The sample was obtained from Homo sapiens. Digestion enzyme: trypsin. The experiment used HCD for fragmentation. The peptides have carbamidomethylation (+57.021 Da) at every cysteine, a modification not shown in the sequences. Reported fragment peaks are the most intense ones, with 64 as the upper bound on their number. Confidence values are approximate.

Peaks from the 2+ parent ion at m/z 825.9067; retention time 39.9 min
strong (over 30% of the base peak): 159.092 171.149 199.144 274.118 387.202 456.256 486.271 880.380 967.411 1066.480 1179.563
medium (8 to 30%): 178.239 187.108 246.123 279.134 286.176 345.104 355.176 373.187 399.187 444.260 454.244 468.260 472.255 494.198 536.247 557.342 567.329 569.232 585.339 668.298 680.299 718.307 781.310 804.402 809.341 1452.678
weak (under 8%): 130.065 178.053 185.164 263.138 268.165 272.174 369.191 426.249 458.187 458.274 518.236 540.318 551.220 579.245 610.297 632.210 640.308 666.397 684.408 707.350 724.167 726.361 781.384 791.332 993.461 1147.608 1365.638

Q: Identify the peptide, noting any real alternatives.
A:
* VVSWLVSAEGSHPDPA (confidence 99%)

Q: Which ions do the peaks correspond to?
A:
ion	m/z
y2	187.108
y4	399.187
y5	536.247
y7	680.299
y8	809.341
y9	880.380
y10	967.411
y11	1066.480
y12	1179.563
y13	1365.638
y14	1452.678
b2	199.144
b3	286.176
b4	472.255
b5	585.339
b6	684.408
b15^2+	781.384
y5-H2O	518.236
y8-H2O	791.332
b3-H2O	268.165
b4-H2O	454.244
b5-H2O	567.329
b6-H2O	666.397
a2	171.149
a4	444.260
a5	557.342
SW-CO internal	246.123
SW internal	274.118
VSW-H2O internal	355.176
SWL-H2O internal	369.191
VSW internal	373.187
SWL internal	387.202
VSWL internal	486.271
immonium W	159.092

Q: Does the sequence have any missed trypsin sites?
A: None were missed.

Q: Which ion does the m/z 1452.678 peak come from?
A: m/z 1452.678 is assigned as y14, that is, the last 14 residues (SWLVSAEGSHPDPA), charge 1+.